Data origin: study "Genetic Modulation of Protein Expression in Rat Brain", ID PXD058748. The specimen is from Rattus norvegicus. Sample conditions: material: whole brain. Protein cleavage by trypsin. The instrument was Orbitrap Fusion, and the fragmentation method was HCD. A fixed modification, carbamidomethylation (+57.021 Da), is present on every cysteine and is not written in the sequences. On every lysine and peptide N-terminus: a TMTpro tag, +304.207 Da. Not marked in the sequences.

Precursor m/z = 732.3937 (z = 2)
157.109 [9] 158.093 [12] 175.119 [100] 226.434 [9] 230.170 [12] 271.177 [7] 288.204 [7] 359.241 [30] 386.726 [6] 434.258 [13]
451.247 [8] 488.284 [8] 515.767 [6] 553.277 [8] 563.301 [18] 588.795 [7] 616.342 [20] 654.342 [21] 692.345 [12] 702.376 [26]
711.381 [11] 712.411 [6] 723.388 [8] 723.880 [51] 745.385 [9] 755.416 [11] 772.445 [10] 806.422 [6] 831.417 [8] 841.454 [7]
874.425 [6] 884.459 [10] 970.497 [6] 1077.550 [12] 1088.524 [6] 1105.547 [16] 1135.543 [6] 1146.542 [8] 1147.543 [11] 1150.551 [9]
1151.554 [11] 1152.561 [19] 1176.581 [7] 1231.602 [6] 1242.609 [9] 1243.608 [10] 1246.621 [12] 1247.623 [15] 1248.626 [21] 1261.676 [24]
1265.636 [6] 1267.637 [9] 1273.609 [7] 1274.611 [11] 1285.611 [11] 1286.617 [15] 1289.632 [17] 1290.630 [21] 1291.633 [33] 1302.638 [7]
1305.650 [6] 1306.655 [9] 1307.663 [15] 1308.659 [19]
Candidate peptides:
- EEERQEALR - confident, 99%
Elemental formula: C54[13C]7H103N17[15N]2O22
Monoisotopic mass: 1462.7701 Da
Error: +1.9 ppm
Intensity explained: 47%
Bonds covered: 8 of 8
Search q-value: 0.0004
Observed mass: 1462.773 Da
Matched peaks: 175.119 -> y1 | 288.204 -> y2 | 359.241 -> y3 | 488.284 -> y4 | 616.342 -> y5 | 772.445 -> y6 | 386.726 -> y6^2 | 451.247 -> y7^2 | 515.767 -> y8^2 | 434.258 -> b1 | 563.301 -> b2 | 692.345 -> b3 | 1105.547 -> b6 | 553.277 -> b6^2 | 1176.581 -> b7 | 588.795 -> b7^2 | 157.109 -> y1-H2O | 158.093 -> y1-NH3 | 271.177 -> y2-NH3 | 755.416 -> y6-NH3 | 884.459 -> y7-NH3 | 831.417 -> b4-NH3 | 1088.524 -> b6-NH3 | 1077.550 -> a6 | 723.388 -> p-H2O^2 | 723.880 -> p-NH3^2